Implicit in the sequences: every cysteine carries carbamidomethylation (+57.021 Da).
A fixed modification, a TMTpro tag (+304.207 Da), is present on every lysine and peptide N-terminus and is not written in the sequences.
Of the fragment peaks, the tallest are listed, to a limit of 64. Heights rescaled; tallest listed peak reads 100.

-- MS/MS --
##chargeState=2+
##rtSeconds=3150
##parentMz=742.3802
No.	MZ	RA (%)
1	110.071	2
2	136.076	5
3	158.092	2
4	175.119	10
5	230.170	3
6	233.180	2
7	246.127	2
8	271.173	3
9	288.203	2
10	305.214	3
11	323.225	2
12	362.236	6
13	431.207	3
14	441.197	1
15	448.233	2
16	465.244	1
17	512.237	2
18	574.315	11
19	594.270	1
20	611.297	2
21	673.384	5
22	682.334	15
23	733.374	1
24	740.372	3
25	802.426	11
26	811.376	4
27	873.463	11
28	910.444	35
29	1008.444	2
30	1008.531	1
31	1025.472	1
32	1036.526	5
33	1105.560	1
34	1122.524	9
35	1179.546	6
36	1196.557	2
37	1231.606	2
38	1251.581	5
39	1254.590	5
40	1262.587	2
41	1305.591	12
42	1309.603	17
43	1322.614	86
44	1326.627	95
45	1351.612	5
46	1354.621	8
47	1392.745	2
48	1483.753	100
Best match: GPDVEAYCLR
Estimated probability: 99%
Not ruled out: none found
Modifications: only the fixed ones; Formula: C58[13C]7H103N15[15N]2O20S; Monoisotopic mass: 1482.7462 Da; Bonds covered: 9 of 9; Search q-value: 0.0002; Residues whose order the peaks leave open: none
Marked peaks: 136.076 immonium Y, 158.092 y1-NH3, 175.119 y1, 271.173 y2-NH3, 288.203 y2, 305.214 tag ion, 362.236 b1, 431.207 y3-NH3, 441.197 int. PDVE, 448.233 y3, 512.237 int. PDVEA, 574.315 b3, 594.270 y4-NH3, 611.297 y4, 673.384 b4, 682.334 y5, 733.374 p-H2O(2+), 802.426 b5, 811.376 y6, 873.463 b6, 910.444 y7, 1008.444 y8-NH3, 1008.531 a7, 1025.472 y8, 1036.526 b7, 1122.524 y9, 1196.557 b8, 1483.753 p

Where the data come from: The biological material was derived from Rattus norvegicus. Conditions of this sample: material: hippocampus; time: aged (70 weeks old at start); tmt mix: ethanol gavage and water gavage rats; fraction: 16. Proteolysis: trypsin. The experiment used Q Exactive HF as its mass spectrometer.